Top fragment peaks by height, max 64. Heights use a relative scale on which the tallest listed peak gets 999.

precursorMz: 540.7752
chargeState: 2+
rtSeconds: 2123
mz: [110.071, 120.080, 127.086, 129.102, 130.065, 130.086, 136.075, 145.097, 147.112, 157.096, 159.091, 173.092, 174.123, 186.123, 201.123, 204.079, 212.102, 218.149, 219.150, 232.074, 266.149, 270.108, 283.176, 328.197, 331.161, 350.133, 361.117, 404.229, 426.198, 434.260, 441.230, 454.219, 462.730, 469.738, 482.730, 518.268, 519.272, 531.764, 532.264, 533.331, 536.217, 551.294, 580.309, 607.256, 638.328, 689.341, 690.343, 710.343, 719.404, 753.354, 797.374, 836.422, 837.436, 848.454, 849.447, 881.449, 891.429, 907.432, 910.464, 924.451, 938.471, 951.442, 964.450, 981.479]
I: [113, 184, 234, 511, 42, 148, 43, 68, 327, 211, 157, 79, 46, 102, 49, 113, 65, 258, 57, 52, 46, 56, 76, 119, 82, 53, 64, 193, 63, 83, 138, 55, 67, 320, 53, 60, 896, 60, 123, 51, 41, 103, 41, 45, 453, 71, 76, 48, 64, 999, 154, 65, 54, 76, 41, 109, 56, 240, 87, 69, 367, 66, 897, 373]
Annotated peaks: y1 +K (147.11), y2 +A (218.15), y3 +W (404.23), y4 +F (551.29), y5 +S (638.33), y6 +D (753.35), y7 +K[Carbamyl] (924.45), y7^2 (462.73), y8 +G (981.48), b2 +VG (157.10), b3 +K[Carbamyl] (328.20), y1-17 (130.09), y2-17 (201.12), y7-17 (907.43), y7-17^2 (454.22), y8-17 (964.45), y8-17^2 (482.73), b4-17 (426.20), a2 (129.10), p-18^2 (531.76), p-17^2 (532.26), int(DSF) (350.13), imm F (120.08), imm W (159.09)
Proposed sequence: VGK[Carbamyl]DSFWAK
How sure: 75%
Not ruled out: [Carbamyl]-VGKDSFWAK 15%
Too few site-determining ions to place the modification firmly.
Taxon: Homo sapiens

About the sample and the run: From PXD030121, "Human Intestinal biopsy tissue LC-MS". The sample was taken from Homo sapiens. Recorded for this sample: material: colon biopsy tissue; clinical group: severe ulcerative colitis; treatment: none (no infliximab history). The peptides result from digestion with trypsin. Mass spectrometer: Orbitrap Exploris 480. Fragmentation method: HCD.